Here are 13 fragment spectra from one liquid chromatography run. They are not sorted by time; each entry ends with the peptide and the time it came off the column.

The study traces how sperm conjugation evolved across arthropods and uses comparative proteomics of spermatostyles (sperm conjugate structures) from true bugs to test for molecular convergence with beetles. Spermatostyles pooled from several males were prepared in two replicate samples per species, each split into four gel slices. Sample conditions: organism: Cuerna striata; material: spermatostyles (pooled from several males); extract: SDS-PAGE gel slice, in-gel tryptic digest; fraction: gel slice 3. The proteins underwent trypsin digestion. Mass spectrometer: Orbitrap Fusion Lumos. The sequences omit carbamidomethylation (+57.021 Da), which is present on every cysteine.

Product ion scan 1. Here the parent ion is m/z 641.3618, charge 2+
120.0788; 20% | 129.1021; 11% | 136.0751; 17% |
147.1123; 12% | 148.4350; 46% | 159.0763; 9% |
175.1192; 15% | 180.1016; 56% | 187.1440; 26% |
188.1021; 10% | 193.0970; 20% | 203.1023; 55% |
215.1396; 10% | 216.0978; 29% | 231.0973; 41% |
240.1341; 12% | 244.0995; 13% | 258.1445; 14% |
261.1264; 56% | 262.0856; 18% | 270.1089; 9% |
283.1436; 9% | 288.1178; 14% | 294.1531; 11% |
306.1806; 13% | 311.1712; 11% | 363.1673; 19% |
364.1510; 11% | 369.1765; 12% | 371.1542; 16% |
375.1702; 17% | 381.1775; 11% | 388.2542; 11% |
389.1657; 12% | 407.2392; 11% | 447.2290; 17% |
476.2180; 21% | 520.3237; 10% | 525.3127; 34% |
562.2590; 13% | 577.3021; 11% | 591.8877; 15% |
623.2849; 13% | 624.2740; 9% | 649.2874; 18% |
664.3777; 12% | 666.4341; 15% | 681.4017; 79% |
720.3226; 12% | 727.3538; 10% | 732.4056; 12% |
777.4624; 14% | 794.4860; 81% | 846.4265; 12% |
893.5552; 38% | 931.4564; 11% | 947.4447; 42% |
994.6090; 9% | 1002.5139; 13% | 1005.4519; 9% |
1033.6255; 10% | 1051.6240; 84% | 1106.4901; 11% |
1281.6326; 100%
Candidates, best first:
1) TEGTVLGVHLQK: 99%
Annotated peaks: y1-H2O = 129.1021 | y1 = 147.1123 | a2 = 203.1023 | b2 = 231.0973 | y2-NH3 = 258.1445 | b3-H2O = 270.1089 | b3 = 288.1178 | internal-GVH = 294.1531 | b4-H2O = 371.1542 | y3 = 388.2542 | b4 = 389.1657 | internal-LGVH = 407.2392 | y4 = 525.3127 | y6-NH3 = 664.3777 | y6 = 681.4017 | y7-NH3 = 777.4624 | y7 = 794.4860 | y8 = 893.5552 | y9 = 994.6090 | y10 = 1051.6240
Retention time: 57.2 min

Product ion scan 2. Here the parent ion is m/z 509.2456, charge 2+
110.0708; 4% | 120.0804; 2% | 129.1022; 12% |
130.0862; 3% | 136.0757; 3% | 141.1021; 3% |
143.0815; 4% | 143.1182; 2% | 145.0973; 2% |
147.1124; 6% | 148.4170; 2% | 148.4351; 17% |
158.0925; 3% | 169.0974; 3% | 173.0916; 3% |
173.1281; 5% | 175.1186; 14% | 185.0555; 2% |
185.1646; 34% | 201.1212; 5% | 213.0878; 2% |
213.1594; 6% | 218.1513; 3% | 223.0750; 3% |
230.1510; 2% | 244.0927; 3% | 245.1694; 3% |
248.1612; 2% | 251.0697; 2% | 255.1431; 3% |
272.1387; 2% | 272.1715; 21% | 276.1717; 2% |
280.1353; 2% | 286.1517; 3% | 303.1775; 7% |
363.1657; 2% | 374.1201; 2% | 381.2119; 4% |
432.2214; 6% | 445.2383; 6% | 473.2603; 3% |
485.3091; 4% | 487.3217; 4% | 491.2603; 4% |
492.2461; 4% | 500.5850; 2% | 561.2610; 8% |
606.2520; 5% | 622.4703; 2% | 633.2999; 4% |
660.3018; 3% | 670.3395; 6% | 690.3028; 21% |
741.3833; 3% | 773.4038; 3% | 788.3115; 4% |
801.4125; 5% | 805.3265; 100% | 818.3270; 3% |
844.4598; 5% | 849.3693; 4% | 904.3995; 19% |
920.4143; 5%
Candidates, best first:
1) LVDEEEQR: 99%
Annotated peaks: y1-NH3 = 158.0925 | y1 = 175.1186 | a2 = 185.1646 | b2 = 213.1594 | y2-NH3 = 286.1517 | y2 = 303.1775 | internal-DEE = 374.1201 | y3 = 432.2214 | y4 = 561.2610 | y5 = 690.3028 | y6-NH3 = 788.3115 | y6 = 805.3265 | y7 = 904.3995
Retention time: 30.1 min

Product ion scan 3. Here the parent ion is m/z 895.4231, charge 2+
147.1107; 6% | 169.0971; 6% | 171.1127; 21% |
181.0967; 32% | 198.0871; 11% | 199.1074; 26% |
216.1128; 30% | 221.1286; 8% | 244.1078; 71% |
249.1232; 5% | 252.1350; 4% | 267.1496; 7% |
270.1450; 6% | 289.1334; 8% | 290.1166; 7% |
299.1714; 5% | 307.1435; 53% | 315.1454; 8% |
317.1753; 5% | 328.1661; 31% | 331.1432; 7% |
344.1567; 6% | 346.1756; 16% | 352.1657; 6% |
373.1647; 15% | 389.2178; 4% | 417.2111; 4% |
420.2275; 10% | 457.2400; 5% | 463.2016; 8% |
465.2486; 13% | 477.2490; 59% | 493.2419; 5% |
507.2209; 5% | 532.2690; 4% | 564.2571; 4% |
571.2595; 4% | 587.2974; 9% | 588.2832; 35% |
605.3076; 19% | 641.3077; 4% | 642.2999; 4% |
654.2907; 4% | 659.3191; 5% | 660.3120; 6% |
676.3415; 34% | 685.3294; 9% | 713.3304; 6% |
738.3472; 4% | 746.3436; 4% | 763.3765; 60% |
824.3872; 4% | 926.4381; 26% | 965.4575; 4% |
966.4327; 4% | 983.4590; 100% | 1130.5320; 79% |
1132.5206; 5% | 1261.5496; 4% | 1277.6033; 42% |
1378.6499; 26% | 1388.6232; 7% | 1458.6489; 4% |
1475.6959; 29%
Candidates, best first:
1) GWAPTFFGYSAQGLCK: 99%
Annotated peaks: y1 = 147.1107 | internal-AP = 169.0971 | internal-GL = 171.1127 | internal-PT-H2O = 181.0967 | internal-PT = 199.1074 | a2 = 216.1128 | internal-TF-CO = 221.1286 | b2 = 244.1078 | internal-TF = 249.1232 | internal-APT-H2O = 252.1350 | internal-APT = 270.1450 | y2-H2O = 289.1334 | y2-NH3 = 290.1166 | internal-QGL = 299.1714 | y2 = 307.1435 | b3 = 315.1454 | internal-PTF-H2O = 328.1661 | internal-GLC = 331.1432 | internal-SAQG = 344.1567 | internal-PTF = 346.1756 | internal-FFG = 352.1657 | internal-APTF = 417.2111 | y3 = 420.2275 | y4 = 477.2490 | internal-PTFF = 493.2419 | y5-NH3 = 588.2832 | y5 = 605.3076 | b6-H2O = 642.2999 | y6-NH3 = 659.3191 | b6 = 660.3120 | y6 = 676.3415 | internal-PTFFGY = 713.3304 | y13^2 = 738.3472 | y7-NH3 = 746.3436 | y7 = 763.3765 | y8 = 926.4381 | y9-H2O = 965.4575 | y9-NH3 = 966.4327 | y9 = 983.4590 | y10 = 1130.5320 | y11 = 1277.6033 | y12 = 1378.6499 | y13 = 1475.6959
Retention time: 98.1 min

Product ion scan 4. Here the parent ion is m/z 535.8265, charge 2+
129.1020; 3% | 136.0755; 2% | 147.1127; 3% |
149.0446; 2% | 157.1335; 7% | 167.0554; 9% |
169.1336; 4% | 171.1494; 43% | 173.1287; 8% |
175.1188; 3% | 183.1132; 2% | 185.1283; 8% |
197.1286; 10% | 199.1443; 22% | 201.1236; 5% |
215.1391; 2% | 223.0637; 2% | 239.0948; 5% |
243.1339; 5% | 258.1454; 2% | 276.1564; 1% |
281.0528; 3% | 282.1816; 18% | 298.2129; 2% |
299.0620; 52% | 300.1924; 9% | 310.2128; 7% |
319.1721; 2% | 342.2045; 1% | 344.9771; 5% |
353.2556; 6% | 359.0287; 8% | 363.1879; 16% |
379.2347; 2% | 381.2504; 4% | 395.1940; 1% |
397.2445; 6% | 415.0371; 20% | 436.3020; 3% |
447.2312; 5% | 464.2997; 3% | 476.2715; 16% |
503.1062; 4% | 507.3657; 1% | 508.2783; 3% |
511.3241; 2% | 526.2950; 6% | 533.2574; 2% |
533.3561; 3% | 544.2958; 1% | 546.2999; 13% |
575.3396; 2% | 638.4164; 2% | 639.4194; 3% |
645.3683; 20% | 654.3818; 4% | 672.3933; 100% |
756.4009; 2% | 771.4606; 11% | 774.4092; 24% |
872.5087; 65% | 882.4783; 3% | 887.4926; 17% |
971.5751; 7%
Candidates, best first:
1) VVTVPVISEK: 99%
Annotated peaks: y1-H2O = 129.1020 | y1 = 147.1127 | internal-VP-CO = 169.1336 | a2 = 171.1494 | internal-VT-CO = 173.1287 | internal-VT-H2O = 183.1132 | internal-VP = 197.1286 | b2 = 199.1443 | internal-VT = 201.1236 | y2-H2O = 258.1454 | y2 = 276.1564 | b3-H2O = 282.1816 | b3 = 300.1924 | internal-PVI = 310.2128 | y3 = 363.1879 | b4-H2O = 381.2504 | internal-VTVP = 397.2445 | y4 = 476.2715 | y5 = 575.3396 | y6-H2O = 654.3818 | y6 = 672.3933 | y7 = 771.4606 | y8 = 872.5087 | y9 = 971.5751
Probably mixed in: ALLEVVQSGR (2+), giving y1 = 175.1188 | b2 = 185.1283 | b3 = 298.2129 | y3 = 319.1721 | y4 = 447.2312 | y5 = 546.2999 | y6 = 645.3683 | y7 = 774.4092 | y8 = 887.4926
Retention time: 64.8 min

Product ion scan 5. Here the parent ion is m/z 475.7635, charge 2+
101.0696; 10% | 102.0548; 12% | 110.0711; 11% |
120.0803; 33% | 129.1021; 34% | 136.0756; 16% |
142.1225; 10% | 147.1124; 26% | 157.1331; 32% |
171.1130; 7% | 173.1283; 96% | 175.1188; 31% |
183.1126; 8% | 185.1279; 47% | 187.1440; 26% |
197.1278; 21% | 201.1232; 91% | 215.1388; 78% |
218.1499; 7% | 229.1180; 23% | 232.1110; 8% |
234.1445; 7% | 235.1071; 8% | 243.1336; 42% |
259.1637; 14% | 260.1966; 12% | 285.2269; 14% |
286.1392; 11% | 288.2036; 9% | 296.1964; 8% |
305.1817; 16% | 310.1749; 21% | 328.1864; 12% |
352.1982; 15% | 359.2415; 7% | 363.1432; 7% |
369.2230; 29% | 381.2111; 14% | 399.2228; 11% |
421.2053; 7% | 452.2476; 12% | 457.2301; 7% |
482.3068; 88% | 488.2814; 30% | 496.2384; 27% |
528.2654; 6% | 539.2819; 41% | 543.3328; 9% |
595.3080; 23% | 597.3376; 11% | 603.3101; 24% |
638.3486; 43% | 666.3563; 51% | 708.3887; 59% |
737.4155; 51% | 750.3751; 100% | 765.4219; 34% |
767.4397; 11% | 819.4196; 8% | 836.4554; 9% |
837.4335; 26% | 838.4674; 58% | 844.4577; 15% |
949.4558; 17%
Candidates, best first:
1) LEIVDAYK: 99%
Annotated peaks: imm. E = 102.0548 | y1-H2O = 129.1021 | imm. Y = 136.0756 | y1 = 147.1124 | a2 = 215.1388 | b2 = 243.1336 | internal-VDA = 286.1392 | y2 = 310.1749 | internal-IVD = 328.1864 | y3 = 381.2111 | internal-IVDA = 399.2228 | internal-EIVD = 457.2301 | y4 = 496.2384 | y5 = 595.3080 | y6 = 708.3887 | y7-H2O = 819.4196 | y7 = 837.4335
Probably mixed in: TVFDEAIR (2+), giving y1 = 175.1188 | b2 = 201.1232 | y2 = 288.2036 | y3 = 359.2415 | y4 = 488.2814 | y5 = 603.3101 | y6 = 750.3751
Retention time: 63.5 min

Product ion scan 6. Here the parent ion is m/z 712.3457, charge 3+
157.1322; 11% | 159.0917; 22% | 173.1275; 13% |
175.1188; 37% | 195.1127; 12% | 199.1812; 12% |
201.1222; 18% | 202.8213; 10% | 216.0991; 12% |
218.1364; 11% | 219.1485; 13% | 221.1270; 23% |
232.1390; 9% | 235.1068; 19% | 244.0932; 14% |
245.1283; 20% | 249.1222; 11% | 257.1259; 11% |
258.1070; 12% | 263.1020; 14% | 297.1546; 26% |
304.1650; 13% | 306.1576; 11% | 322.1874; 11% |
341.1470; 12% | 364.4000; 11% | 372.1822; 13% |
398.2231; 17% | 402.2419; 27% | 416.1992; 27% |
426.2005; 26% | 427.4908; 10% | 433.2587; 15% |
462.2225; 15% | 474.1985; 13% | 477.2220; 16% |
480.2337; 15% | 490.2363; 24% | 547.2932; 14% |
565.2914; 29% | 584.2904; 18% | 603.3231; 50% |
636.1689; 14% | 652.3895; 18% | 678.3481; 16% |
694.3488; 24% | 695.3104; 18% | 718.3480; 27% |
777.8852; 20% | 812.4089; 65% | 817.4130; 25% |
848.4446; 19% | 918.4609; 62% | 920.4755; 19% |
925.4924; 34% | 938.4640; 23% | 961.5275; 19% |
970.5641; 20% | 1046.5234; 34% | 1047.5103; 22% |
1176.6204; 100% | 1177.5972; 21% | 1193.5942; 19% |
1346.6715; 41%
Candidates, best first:
1) QMGVPAQETFQTVDLWER: 99%
Annotated peaks: imm. W = 159.0917 | y1 = 175.1188 | internal-PAQ = 297.1546 | y2 = 304.1650 | b4 = 416.1992 | internal-PAQE = 426.2005 | y3 = 490.2363 | b6 = 584.2904 | y4 = 603.3231 | b7-NH3 = 695.3104 | y5 = 718.3480 | y6 = 817.4130 | y7 = 918.4609 | y16^2 = 938.4640 | y8 = 1046.5234 | y9 = 1193.5942
Retention time: 96.3 min

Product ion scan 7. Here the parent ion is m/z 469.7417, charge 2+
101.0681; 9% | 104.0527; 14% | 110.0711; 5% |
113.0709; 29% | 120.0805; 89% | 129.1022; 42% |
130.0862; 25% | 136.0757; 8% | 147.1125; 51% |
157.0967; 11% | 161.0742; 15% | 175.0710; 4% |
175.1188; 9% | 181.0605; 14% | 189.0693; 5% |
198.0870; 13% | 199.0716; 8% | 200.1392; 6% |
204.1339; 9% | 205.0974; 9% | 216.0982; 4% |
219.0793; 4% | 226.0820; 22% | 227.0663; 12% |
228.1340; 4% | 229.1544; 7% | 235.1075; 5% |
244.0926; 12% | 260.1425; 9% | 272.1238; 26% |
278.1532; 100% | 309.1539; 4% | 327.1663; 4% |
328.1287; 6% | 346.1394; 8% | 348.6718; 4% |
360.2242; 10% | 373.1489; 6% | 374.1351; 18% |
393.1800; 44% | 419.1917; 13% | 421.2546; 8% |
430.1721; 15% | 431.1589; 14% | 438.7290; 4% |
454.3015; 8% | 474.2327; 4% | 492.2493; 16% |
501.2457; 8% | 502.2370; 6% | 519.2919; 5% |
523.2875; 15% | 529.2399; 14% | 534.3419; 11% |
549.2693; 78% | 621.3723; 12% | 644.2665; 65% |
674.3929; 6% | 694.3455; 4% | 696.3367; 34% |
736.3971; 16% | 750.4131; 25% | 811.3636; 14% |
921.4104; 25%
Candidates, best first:
1) GMGGIYGVGK: 99%
Annotated peaks: imm. M = 104.0527 | y1-H2O = 129.1022 | y1-NH3 = 130.0862 | imm. Y = 136.0757 | y1 = 147.1125 | a2 = 161.0742 | b2 = 189.0693 | y2 = 204.1339 | y4 = 360.2242 | y5 = 523.2875 | y8 = 750.4131
Retention time: 55.5 min

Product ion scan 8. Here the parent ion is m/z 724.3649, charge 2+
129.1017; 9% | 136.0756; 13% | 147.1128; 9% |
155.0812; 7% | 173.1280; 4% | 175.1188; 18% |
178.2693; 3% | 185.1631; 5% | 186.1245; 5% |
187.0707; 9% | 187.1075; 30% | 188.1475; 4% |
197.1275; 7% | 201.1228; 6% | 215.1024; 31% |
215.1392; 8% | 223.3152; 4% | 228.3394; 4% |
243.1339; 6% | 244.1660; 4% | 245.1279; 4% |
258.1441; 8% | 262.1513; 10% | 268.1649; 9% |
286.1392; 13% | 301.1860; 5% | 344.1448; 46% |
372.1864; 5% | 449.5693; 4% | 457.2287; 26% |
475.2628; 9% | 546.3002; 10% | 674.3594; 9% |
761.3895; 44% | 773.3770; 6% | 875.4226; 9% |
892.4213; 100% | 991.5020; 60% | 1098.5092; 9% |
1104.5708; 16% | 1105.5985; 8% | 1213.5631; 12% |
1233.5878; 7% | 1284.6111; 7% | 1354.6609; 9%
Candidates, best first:
1) DVELVMSQANVSR: 99%
Annotated peaks: y1 = 175.1188 | a2 = 187.1075 | b2 = 215.1024 | internal-EL-CO = 215.1392 | internal-EL = 243.1339 | y2-NH3 = 245.1279 | y2 = 262.1513 | b3 = 344.1448 | internal-ANVS = 372.1864 | b4 = 457.2287 | y4 = 475.2628 | y5 = 546.3002 | y6 = 674.3594 | y7 = 761.3895 | y8 = 892.4213 | y9 = 991.5020 | y10 = 1104.5708
Retention time: 71.6 min

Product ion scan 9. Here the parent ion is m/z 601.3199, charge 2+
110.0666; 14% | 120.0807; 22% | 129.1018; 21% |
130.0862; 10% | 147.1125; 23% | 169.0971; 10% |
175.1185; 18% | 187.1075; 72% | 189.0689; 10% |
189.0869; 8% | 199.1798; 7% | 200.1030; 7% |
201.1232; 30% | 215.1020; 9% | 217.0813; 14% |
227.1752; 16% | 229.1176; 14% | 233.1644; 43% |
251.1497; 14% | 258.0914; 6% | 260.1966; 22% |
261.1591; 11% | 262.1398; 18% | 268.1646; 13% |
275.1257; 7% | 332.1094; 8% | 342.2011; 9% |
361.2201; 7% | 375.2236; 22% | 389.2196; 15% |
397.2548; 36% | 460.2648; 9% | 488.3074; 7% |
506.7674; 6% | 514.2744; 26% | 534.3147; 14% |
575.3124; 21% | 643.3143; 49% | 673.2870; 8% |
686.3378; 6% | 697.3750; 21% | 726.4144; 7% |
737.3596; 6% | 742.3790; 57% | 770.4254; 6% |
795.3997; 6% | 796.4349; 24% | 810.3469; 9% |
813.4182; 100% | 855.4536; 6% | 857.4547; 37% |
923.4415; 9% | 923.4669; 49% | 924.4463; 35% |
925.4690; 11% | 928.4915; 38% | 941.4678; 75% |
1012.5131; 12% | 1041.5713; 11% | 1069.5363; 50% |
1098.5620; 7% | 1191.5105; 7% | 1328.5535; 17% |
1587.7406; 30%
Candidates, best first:
1) FLQAVETTHR: 99%
Annotated peaks: imm. F = 120.0807 | y1 = 175.1185 | a2 = 233.1644 | b2 = 261.1591 | a3 = 361.2201 | b3 = 389.2196 | y4 = 514.2744 | y5 = 643.3143 | y6 = 742.3790 | y7-H2O = 795.3997 | y7 = 813.4182 | y8-H2O = 923.4669 | y8-NH3 = 924.4463 | y8 = 941.4678
Probably mixed in: MGSEVYHHLK (2+), giving y1 = 147.1125 | b2 = 189.0689 | y2 = 260.1966 | y3 = 397.2548 | y4 = 534.3147 | y5 = 697.3750 | y8 = 1012.5131 | y9 = 1069.5363
Retention time: 47.9 min

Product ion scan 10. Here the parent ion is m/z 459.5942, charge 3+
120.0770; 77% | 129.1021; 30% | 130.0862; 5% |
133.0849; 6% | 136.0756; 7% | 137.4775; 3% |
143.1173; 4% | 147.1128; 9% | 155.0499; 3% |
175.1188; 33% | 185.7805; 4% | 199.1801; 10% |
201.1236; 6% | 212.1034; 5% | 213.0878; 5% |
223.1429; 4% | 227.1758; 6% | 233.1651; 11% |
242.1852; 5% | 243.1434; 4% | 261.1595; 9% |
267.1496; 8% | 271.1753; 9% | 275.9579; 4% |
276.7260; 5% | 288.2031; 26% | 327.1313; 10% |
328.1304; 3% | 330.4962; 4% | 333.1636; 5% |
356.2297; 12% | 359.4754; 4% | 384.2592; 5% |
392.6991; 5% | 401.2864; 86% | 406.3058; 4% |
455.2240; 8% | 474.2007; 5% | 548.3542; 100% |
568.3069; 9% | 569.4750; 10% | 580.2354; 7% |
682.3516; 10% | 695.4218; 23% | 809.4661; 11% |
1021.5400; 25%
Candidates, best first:
1) IKNPDNFFLLR: 99%
Annotated peaks: y1 = 175.1188 | internal-LL-CO = 199.1801 | internal-NP = 212.1034 | internal-PD = 213.0878 | internal-LL = 227.1758 | internal-FL-CO = 233.1651 | b2 = 242.1852 | internal-KN = 243.1434 | internal-FL = 261.1595 | y2-NH3 = 271.1753 | y2 = 288.2031 | internal-NPD = 327.1313 | b6-NH3^2 = 333.1636 | b3 = 356.2297 | y3-NH3 = 384.2592 | y3 = 401.2864 | internal-KNPD = 455.2240 | internal-PDNF = 474.2007 | y4 = 548.3542 | b5 = 568.3069 | b6 = 682.3516 | y5 = 695.4218 | y6 = 809.4661 | y8 = 1021.5400
Retention time: 85.0 min

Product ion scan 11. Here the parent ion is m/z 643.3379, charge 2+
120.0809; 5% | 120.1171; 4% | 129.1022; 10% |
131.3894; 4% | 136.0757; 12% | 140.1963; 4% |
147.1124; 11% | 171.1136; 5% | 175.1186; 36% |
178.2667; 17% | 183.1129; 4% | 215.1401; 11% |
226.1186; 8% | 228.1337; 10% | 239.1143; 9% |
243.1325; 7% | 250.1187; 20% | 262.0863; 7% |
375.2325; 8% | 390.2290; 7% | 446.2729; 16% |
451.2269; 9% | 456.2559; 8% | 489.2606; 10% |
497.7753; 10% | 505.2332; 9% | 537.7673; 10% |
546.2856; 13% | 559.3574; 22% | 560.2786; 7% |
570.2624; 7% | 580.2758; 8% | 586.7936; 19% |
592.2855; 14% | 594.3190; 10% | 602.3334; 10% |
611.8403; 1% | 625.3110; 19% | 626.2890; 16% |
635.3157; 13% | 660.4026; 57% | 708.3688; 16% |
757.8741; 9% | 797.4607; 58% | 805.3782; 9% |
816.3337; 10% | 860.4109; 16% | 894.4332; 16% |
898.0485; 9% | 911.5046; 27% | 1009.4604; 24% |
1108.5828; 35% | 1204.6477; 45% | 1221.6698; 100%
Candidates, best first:
1) LNM[+15.9949]NHTLASIR: 99%
Annotated peaks: y1 = 175.1186 | b2 = 228.1337 | y3 = 375.2325 | y7-H2O^2 = 390.2290 | y4 = 446.2729 | y8^2 = 456.2559 | y5 = 559.3574 | y10^2 = 586.7936 | y6 = 660.4026 | y7 = 797.4607 | y8 = 911.5046 | y10-CH4SO = 1108.5828
Retention time: 47.8 min

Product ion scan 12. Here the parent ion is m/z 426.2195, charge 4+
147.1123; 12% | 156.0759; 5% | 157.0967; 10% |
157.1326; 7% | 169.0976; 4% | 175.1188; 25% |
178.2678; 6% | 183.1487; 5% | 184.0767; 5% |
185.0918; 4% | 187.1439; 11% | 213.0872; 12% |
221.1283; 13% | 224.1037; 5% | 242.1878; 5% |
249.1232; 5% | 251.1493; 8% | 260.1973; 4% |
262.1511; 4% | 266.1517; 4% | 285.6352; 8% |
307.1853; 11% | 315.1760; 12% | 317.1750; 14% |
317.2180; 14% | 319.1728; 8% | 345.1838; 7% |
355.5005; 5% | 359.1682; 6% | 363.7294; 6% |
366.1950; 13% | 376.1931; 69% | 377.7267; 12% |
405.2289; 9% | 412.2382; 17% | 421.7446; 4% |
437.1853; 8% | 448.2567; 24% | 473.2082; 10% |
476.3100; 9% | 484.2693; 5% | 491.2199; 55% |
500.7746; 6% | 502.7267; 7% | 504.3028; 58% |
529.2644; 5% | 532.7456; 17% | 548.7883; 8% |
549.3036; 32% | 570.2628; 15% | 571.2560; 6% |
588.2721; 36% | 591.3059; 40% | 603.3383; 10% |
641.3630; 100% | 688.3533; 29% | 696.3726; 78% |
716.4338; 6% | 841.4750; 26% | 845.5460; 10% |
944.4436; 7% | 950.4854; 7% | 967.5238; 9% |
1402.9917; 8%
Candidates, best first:
1) RPIHHLSWSPDGGSR: 99%
Annotated peaks: y1 = 175.1188 | internal-SP = 185.0918 | internal-PD = 213.0872 | internal-IH = 251.1493 | y2 = 262.1511 | y6-H2O^2 = 285.6352 | y3 = 319.1728 | y4-NH3 = 359.1682 | y4 = 376.1931 | b6^2 = 377.7267 | b7-H2O^2 = 412.2382 | y5-H2O = 473.2082 | a4 = 476.3100 | y5 = 491.2199 | b4 = 504.3028 | b9-H2O^2 = 548.7883 | y6-H2O = 570.2628 | y6 = 588.2721 | b5 = 641.3630 | b7 = 841.4750
Probably mixed in: GVFTMGLK (2+), giving y1 = 147.1123 | b2 = 157.0967 | y2 = 260.1973 | y3 = 317.2180 | y4 = 448.2567 | y5 = 549.3036 | y6 = 696.3726
Retention time: 71.6 min

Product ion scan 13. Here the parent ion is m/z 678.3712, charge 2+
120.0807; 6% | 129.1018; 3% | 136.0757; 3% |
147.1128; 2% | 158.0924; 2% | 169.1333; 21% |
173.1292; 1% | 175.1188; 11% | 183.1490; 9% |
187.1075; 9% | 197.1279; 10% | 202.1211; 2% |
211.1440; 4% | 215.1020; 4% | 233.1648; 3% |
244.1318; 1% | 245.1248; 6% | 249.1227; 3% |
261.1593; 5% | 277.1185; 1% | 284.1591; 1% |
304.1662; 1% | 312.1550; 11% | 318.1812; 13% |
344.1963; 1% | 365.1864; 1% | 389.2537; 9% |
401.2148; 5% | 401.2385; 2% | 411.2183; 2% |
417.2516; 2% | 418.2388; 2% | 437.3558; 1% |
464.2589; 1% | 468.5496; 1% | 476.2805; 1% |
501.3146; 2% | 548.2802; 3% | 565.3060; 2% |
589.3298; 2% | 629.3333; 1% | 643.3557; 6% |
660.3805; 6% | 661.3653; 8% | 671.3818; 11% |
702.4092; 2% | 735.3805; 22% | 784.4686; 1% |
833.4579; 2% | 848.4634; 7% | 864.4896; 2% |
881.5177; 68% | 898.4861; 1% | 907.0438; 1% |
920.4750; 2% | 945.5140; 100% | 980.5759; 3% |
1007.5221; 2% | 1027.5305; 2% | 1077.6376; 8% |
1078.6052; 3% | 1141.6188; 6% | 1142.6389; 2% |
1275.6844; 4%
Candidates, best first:
1) DVPVPISM[+15.9949]NVLR: 99%
Annotated peaks: y1-NH3 = 158.0924 | internal-VP-CO = 169.1333 | y1 = 175.1188 | internal-PI-CO = 183.1490 | a2 = 187.1075 | internal-VP = 197.1279 | internal-PI = 211.1440 | b2 = 215.1020 | a3 = 284.1591 | b3 = 312.1550 | b4 = 411.2183 | y8-H2O^2 = 464.2589 | y4 = 501.3146 | y6-CH4SO = 671.3818 | y6 = 735.3805 | y7-CH4SO = 784.4686 | y7 = 848.4634 | y8-CH4SO = 881.5177 | y8 = 945.5140 | y10-CH4SO = 1077.6376
Retention time: 94.8 min